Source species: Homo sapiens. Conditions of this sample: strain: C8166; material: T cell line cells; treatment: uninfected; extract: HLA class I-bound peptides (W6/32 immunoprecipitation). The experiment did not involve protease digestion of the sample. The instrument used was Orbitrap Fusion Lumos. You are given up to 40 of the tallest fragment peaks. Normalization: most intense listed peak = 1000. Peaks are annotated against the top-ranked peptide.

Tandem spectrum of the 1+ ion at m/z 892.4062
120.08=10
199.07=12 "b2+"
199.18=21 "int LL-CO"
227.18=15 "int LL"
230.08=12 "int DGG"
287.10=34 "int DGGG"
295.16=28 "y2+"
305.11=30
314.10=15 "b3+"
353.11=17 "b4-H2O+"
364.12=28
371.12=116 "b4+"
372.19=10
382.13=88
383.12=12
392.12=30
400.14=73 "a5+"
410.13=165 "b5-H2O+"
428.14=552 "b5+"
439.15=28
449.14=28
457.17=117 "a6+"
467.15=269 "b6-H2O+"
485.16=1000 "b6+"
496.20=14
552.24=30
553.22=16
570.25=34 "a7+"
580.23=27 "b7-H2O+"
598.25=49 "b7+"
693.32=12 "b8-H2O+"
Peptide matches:
1) (-17.03)-QSDGGGLLY - 99%
Elemental formula: C39H57N9O15 | Theoretical neutral mass: 891.3974 Da | Error: +1.7 ppm | Matched intensity: 89% | Bond coverage: 6 of 8 | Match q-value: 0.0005 | Source protein: Dymeclin (DYM, Q7RTS9) | Location: 239-247 | Observed mass: 891.399 Da | Residues whose order the peaks leave open: Q1-S2, L8-Y9